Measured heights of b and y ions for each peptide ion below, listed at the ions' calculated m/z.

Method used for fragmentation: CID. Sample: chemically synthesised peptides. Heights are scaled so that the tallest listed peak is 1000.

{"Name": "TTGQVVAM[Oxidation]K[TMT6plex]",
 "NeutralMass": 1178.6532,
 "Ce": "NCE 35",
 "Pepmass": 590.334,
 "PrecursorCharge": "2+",
 "peaks": {"203.103": [98, "b2+"],"347.212": [16, "y4++"],"376.276": [869, "y1+"],"388.183": [262, "b4+"],"396.746": [49, "y5++"],"460.775": [131, "y6++"],"487.251": [541, "b5+"],"489.286": [803, "y7++"],"523.311": [688, "y2+"],"586.320": [16, "b6+"],"594.348": [33, "y3+"],"657.357": [164, "b7+"],"693.417": [1000, "y4+"],"792.485": [229, "y5+"],"804.392": [82, "b8+"]}}

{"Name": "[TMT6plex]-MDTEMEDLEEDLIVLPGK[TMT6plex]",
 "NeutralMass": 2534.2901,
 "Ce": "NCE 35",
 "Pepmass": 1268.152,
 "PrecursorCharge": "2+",
 "peaks": {"376.276": [90, "y1+"],"433.297": [30, "y2+"],"476.238": [110, "b2+"],"530.350": [1000, "y3+"],"577.285": [30, "b3+"],"643.434": [480, "y4+"],"706.328": [130, "b4+"],"742.502": [210, "y5+"],"837.368": [80, "b5+"],"855.586": [90, "y6+"],"966.411": [160, "b6+"],"968.671": [250, "y7+"],"1081.438": [520, "b7+"],"1083.698": [100, "y8+"],"1194.522": [200, "b8+"],"1212.740": [90, "y9+"],"1323.565": [170, "b9+"],"1341.783": [40, "y10+"],"1452.607": [110, "b10+"],"1454.867": [170, "y11+"],"1567.634": [390, "b11+"],"1569.894": [60, "y12+"],"1680.718": [260, "b12+"],"1698.936": [20, "y13+"],"1793.802": [360, "b13+"],"1829.977": [20, "y14+"],"1892.871": [430, "b14+"]}}

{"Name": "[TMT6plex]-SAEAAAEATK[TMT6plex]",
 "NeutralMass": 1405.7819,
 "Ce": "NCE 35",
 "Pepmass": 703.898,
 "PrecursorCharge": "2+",
 "peaks": {"317.202": [230, "b1+"],"374.724": [20, "y5++"],"376.276": [410, "y1+"],"388.239": [230, "b2+"],"477.323": [440, "y2+"],"517.282": [920, "b3+"],"548.361": [940, "y3+"],"588.319": [670, "b4+"],"659.356": [1000, "b5+"],"677.403": [580, "y4+"],"730.393": [550, "b6+"],"748.440": [720, "y5+"],"819.477": [690, "y6+"],"859.436": [870, "b7+"],"890.514": [750, "y7+"],"930.473": [430, "b8+"],"1019.557": [290, "y8+"],"1031.521": [200, "b9+"],"1090.594": [250, "y9+"]}}

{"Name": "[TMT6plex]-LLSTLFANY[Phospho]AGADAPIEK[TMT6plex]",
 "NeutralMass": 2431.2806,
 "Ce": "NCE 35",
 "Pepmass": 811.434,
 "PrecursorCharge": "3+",
 "peaks": {"343.254": [50, "b1+"],"358.231": [190, "y4++"],"376.276": [370, "y1+"],"393.750": [80, "y5++"],"451.263": [10, "y6++"],"456.338": [60, "b2+"],"486.782": [50, "y7++"],"505.318": [220, "y2+"],"515.293": [70, "y8++"],"543.370": [50, "b3+"],"550.811": [60, "y9++"],"618.402": [200, "y3+"],"644.418": [90, "b4+"],"672.326": [160, "y10++"],"715.455": [1000, "y4+"],"729.347": [270, "y11++"],"757.502": [340, "b5+"],"764.866": [290, "y12++"],"786.492": [370, "y5+"],"838.400": [80, "y13++"],"894.942": [60, "y14++"],"901.519": [160, "y6+"],"904.570": [140, "b6+"],"945.466": [110, "y15++"],"972.556": [70, "y7+"],"975.608": [130, "b7+"],"988.982": [40, "y16++"],"1029.578": [180, "y8+"],"1045.524": [40, "y17++"],"1089.651": [80, "b8+"],"1100.615": [60, "y9+"],"1332.680": [130, "b9+"],"1343.645": [10, "y10+"],"1403.717": [70, "b10+"],"1460.739": [20, "b11+"],"1531.776": [10, "b12+"],"1646.803": [20, "b13+"],"1717.840": [40, "b14+"]}}

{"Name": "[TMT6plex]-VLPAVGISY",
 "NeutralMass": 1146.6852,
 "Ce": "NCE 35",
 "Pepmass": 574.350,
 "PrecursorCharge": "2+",
 "peaks": {"182.081": [47, "y1+"],"269.113": [605, "y2+"],"382.197": [47, "y3+"],"439.219": [163, "y4+"],"442.323": [70, "b2+"],"538.287": [163, "y5+"],"539.375": [47, "b3+"],"610.413": [186, "b4+"],"706.377": [70, "y7+"],"709.481": [279, "b5+"],"766.502": [535, "b6+"],"879.586": [1000, "b7+"],"966.619": [23, "b8+"]}}

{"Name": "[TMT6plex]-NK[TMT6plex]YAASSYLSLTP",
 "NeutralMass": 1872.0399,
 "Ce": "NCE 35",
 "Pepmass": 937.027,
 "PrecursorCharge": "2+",
 "peaks": {"590.840": [10, "b7++"],"672.372": [50, "b8++"],"728.914": [150, "b9++"],"772.430": [200, "b10++"],"828.972": [170, "b11++"],"879.496": [1000, "b12++"],"1456.820": [10, "b9+"]}}

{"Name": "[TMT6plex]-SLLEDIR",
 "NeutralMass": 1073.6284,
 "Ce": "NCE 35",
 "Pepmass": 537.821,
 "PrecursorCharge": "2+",
 "peaks": {"175.119": [40, "y1+"],"288.203": [830, "y2+"],"403.230": [20, "y3+"],"672.413": [20, "b4+"],"787.440": [1000, "b5+"],"900.524": [20, "b6+"]}}

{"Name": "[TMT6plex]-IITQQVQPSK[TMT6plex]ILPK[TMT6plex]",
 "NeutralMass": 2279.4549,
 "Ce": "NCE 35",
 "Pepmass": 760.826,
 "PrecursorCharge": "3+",
 "peaks": {"343.254": [220, "b1+"],"376.276": [160, "y1+"],"456.338": [200, "b2+"],"473.328": [790, "y2+"],"528.881": [50, "y5++"],"557.386": [110, "b3+"],"572.397": [30, "y6++"],"586.413": [220, "y3+"],"620.923": [1000, "y7++"],"684.953": [150, "y8++"],"685.445": [250, "b4+"],"699.497": [150, "y4+"],"734.487": [180, "y9++"],"791.490": [440, "b10++"],"798.516": [140, "y10++"],"813.503": [290, "b5+"],"848.032": [580, "b11++"],"862.545": [110, "y11++"],"904.574": [810, "b12++"],"912.572": [540, "b6+"],"953.101": [20, "b13++"],"969.611": [560, "y13++"],"1040.630": [390, "b7+"],"1056.755": [30, "y5+"],"1143.786": [40, "y6+"],"1224.715": [20, "b9+"],"1240.839": [230, "y7+"],"1368.898": [30, "y8+"],"1467.966": [20, "y9+"],"1808.141": [30, "b12+"]}}

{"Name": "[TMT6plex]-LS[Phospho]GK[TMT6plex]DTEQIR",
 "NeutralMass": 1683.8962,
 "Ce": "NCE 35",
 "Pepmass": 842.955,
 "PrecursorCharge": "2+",
 "peaks": {"288.203": [30, "y2+"],"343.254": [80, "b1+"],"416.262": [190, "y3+"],"510.253": [50, "b2+"],"545.304": [90, "y4+"],"588.333": [70, "y8++"],"635.328": [10, "b7++"],"646.352": [1000, "y5+"],"671.832": [50, "y9++"],"699.358": [30, "b8++"],"755.900": [80, "b9++"],"761.379": [90, "y6+"],"924.532": [40, "b4+"],"1039.559": [440, "b5+"],"1118.637": [20, "y7+"],"1140.607": [20, "b6+"],"1175.658": [380, "y8+"],"1269.649": [50, "b7+"],"1342.656": [30, "y9+"],"1397.708": [20, "b8+"],"1510.792": [70, "b9+"]}}

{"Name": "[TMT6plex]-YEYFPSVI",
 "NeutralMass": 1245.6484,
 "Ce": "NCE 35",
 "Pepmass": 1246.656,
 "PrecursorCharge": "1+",
 "peaks": {"393.234": [40, "b1+"],"522.276": [220, "b2+"],"685.339": [440, "b3+"],"832.408": [1000, "b4+"],"929.461": [50, "b5+"],"1016.493": [140, "b6+"],"1115.561": [370, "b7+"]}}

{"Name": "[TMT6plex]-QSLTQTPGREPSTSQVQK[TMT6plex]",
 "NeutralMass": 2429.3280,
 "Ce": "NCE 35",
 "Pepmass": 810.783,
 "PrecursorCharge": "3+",
 "peaks": {"358.229": [312, "b1+"],"376.276": [213, "y1+"],"445.261": [164, "b2+"],"504.334": [295, "y2+"],"552.317": [33, "y8++"],"558.345": [213, "b3+"],"599.841": [377, "b9++"],"603.403": [229, "y3+"],"616.838": [213, "y9++"],"659.393": [115, "b4+"],"664.362": [590, "b10++"],"712.888": [33, "b11++"],"723.399": [131, "y11++"],"731.461": [98, "y4+"],"756.404": [98, "b12++"],"771.925": [443, "y12++"],"787.451": [229, "b5+"],"818.493": [131, "y5+"],"822.449": [98, "y13++"],"850.444": [82, "b14++"],"886.479": [197, "y14++"],"888.499": [344, "b6+"],"914.474": [180, "b15++"],"919.541": [82, "y6+"],"937.003": [279, "y15++"],"964.008": [246, "b16++"],"993.544": [115, "y16++"],"1006.573": [82, "y7+"],"1028.037": [459, "b17++"],"1037.061": [1000, "y17++"],"1103.626": [459, "y8+"],"1232.668": [98, "y9+"],"1327.717": [33, "b10+"],"1542.844": [49, "y12+"]}}

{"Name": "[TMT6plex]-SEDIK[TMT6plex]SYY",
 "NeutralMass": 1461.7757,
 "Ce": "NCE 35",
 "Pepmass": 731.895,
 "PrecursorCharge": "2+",
 "peaks": {"317.202": [50, "b1+"],"446.245": [110, "b2+"],"516.310": [320, "b5++"],"559.827": [330, "b6++"],"561.272": [1000, "b3+"],"641.358": [430, "b7++"],"674.356": [60, "b4+"],"789.434": [120, "y4+"],"902.518": [740, "y5+"],"1017.545": [120, "y6+"],"1031.614": [20, "b5+"],"1118.646": [10, "b6+"],"1146.588": [70, "y7+"]}}

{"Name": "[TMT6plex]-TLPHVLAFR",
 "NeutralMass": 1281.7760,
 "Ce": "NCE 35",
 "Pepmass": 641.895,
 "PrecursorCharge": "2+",
 "peaks": {"303.192": [70, "y5++"],"322.187": [20, "y2+"],"331.218": [290, "b1+"],"339.710": [230, "b4++"],"371.722": [40, "y6++"],"389.245": [250, "b5++"],"393.224": [40, "y3+"],"420.248": [20, "y7++"],"444.302": [410, "b2+"],"445.787": [250, "b6++"],"476.790": [20, "y8++"],"481.305": [350, "b7++"],"506.309": [90, "y4+"],"541.355": [40, "b3+"],"554.839": [70, "b8++"],"605.377": [110, "y5+"],"678.414": [130, "b4+"],"742.436": [60, "y6+"],"777.482": [140, "b5+"],"839.489": [1000, "y7+"],"890.566": [120, "b6+"],"952.573": [260, "y8+"],"961.603": [120, "b7+"],"1108.672": [180, "b8+"]}}

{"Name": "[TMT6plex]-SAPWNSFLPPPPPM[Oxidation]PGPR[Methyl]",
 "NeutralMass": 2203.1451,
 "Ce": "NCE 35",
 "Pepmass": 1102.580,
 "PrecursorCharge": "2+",
 "peaks": {"388.239": [40, "b2+"],"440.262": [10, "y4+"],"671.371": [20, "b4+"],"781.403": [20, "y7+"],"785.414": [50, "b5+"],"872.446": [60, "b6+"],"878.455": [40, "y8+"],"908.964": [10, "y16++"],"944.482": [10, "y17++"],"975.508": [100, "y9+"],"1019.515": [260, "b7+"],"1072.561": [990, "y10+"],"1132.599": [1000, "b8+"],"1185.645": [70, "y11+"],"1229.652": [80, "b9+"],"1326.704": [20, "b10+"],"1332.713": [20, "y12+"],"1419.745": [20, "y13+"],"1533.788": [20, "y14+"],"1764.898": [10, "b14+"],"1816.920": [30, "y16+"]}}